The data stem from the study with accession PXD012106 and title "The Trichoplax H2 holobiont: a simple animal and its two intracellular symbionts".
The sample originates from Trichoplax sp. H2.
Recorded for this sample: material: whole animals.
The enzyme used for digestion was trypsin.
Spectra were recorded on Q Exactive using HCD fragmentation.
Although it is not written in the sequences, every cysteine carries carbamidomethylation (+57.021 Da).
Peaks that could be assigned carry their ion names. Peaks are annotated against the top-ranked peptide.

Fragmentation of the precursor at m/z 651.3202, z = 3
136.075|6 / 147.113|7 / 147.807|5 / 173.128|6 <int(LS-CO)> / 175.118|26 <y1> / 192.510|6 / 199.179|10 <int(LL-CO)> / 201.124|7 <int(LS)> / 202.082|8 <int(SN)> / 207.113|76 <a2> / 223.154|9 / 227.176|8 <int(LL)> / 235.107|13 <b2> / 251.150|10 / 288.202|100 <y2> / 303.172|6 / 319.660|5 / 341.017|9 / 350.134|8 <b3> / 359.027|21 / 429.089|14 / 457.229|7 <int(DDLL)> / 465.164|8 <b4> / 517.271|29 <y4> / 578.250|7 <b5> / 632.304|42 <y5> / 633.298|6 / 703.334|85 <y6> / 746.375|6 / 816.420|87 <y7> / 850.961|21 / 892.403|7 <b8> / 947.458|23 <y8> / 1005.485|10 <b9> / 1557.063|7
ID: SFDDLLSNLMLADNDIR
How sure: 99%
Modified residues: none
Precursor error: +1.6 ppm
Intensity explained: 80%
Bond coverage: 12 of 16
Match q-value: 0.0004
Protein match: TOG domain-containing protein (TRIADDRAFT_51271, B3RI53)
Neutral mass: 1950.939 Da